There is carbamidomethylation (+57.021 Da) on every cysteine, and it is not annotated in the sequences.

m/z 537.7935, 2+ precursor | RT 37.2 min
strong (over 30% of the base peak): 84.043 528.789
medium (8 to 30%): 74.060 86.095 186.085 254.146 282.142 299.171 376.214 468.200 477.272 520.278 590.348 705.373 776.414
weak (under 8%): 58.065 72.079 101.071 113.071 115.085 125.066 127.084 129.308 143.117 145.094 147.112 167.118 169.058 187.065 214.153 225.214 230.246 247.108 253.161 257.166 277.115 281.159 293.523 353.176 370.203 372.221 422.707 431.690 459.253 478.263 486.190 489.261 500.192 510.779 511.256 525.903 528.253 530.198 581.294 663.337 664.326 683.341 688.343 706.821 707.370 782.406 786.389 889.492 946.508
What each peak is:
m/z 74.060: Imm-T
m/z 84.043: Imm-Q-NH3
m/z 86.095: Imm-L/I
m/z 101.071: a(1)
m/z 147.112: y(1)
m/z 169.058: b(2)-NH3
m/z 186.085: b(2)
m/z 281.159: b(3)-H2O
m/z 282.142: b(3)-NH3
m/z 299.171: b(3)
m/z 353.176: b(4)-NH3
m/z 370.203: b(4)
m/z 376.214: y(3)
m/z 459.253: y(4)-H2O
m/z 468.200: b(5)-NH3
m/z 477.272: y(4)
m/z 528.789: prec-H2O^2
m/z 581.294: b(6)-NH3
m/z 590.348: y(5)
m/z 688.343: y(6)-NH3
m/z 705.373: y(6)
m/z 776.414: y(7)
m/z 782.406: b(8)-H2O
m/z 889.492: y(8)
m/z 946.508: y(9)
Best hit: QGIADLTTQK (0.99)
PTMs: none | Molecular formula: C45H79N13O17 | Monoisotopic mass: 1073.5717 Da | Mass error: +0.7 ppm | Matched intensity: 65% | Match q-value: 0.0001 | Species: Haloferax mediterranei | Neutral mass: 1073.572 Da | Residues the ladder does not order: T8-Q9

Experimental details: Organism of origin: Haloferax mediterranei ATCC 33500. The sample: strain: R-4 (ATCC 33500); material: membrane fraction (detergent micelles); genotype: wild type; treatment: anaerobic with 50 mM nitrate (denitrifying); time: 6 days anaerobic incubation; medium: 20% salt water with 0.5% yeast extract; extract: Triton X-100 solubilised membrane proteins; method: reversed-phase peptide LC, positive ESI QTOF, Auto MS/MS. Proteins were subjected to digestion with trypsin. Fragmentation used: CID.